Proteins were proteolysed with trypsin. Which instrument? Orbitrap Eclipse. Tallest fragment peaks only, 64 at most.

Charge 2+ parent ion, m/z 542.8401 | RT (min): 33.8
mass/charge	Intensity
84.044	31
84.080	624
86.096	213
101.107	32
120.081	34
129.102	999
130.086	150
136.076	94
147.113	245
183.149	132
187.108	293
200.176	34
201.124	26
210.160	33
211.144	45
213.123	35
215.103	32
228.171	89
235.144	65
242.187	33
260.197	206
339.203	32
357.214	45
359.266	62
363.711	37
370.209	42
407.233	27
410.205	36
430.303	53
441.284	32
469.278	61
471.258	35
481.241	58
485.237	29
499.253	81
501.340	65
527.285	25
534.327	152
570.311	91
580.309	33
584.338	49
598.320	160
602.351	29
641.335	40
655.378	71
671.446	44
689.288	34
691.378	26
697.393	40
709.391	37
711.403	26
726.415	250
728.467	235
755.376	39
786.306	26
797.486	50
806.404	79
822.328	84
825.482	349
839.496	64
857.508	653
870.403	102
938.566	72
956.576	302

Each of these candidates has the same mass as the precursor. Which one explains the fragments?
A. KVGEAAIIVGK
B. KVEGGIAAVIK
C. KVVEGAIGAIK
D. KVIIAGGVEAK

B: KVEGGIAAVIK. Matched b and y fragment ions: 7 for A, 18 for B, 9 for C and 5 for D.

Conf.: near certain
Labelled peaks: 129.10 [y1-18] | 857.51 [y9] | 84.08 [immonium K-17] | 825.48 [b9] | 956.58 [y10] | 726.42 [b8] | 147.11 [y1] | 728.47 [y8] | 86.10 [immonium L/I] | 260.20 [y2] | 534.33 [precursor-17(2+)] | 130.09 [y1-17] | 228.17 [b2] | 938.57 [b10] | 655.38 [b7] | 501.34 [y5] | 839.50 [y9-18] | 359.27 [y3] | 430.30 [y4] | 797.49 [a9] | 584.34 [b6] | 357.21 [b3] | 211.14 [b2-17] | 671.45 [y7] | 363.71 [b8(2+)] | 709.39 [b8-17] | 471.26 [b5] | 200.18 [a2] | 242.19 [y2-18] | 210.16 [b2-18] | 339.20 [b3-18] | 101.11 [a1] | 84.04 [immonium E-18]
Further peaks fit a co-eluting peptide: DVDNAYM(+15.99)IK [z=2] - 215.10 [b2] | 407.23 [y3] | 641.34 [y5] | 755.38 [y6] | 870.40 [y7]